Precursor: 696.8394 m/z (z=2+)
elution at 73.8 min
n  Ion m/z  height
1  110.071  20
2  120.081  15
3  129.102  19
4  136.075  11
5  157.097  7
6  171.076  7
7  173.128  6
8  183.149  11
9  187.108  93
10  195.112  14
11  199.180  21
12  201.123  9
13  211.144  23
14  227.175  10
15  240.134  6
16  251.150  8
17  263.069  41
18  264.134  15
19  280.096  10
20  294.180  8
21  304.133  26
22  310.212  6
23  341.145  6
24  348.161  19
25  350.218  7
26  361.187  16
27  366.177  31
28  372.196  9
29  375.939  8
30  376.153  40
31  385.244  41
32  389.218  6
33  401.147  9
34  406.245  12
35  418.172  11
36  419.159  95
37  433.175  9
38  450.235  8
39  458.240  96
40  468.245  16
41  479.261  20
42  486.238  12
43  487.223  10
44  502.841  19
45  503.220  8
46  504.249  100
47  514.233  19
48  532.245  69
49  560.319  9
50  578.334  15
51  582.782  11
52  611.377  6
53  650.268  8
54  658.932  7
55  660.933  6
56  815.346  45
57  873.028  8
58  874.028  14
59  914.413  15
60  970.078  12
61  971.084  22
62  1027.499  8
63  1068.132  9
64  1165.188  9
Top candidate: EVHLVPWNHDF, very high
Elemental formula: C66H89N17O17; Theoretical neutral mass: 1391.6622 Da; Mass error: +1.4 ppm; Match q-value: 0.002; From protein: Carbamoyl-phosphate synthase [ammonia], mitochondrial (CPS1, P31327); Position in protein: 241-251; Protein's organism: Homo sapiens; Measured neutral mass: 1391.664 Da; Residues whose order the peaks leave open: E1-V2, P6-N8, H9-F11
Labelled peaks:
| m/z | ion |
|---|---|
| 110.071 | immonium H |
| 120.081 | immonium F |
| 201.123 | a2 |
| 366.177 | b3 |
| 418.172 | y3 |
| 479.261 | b4 |
| 560.319 | b5-H2O |
| 578.334 | b5 |
| 582.782 | y9++ |
| 815.346 | y6 |
| 914.413 | y7 |
| 1027.499 | y8 |

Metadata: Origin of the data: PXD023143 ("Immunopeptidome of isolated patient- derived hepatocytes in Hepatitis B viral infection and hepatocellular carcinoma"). Species: Homo sapiens. Sample conditions: extract: HLA-I bound peptides (immunoprecipitation). Peptides analyzed as is, no protease digest. Instrument: Orbitrap Fusion Lumos; fragmentation: HCD.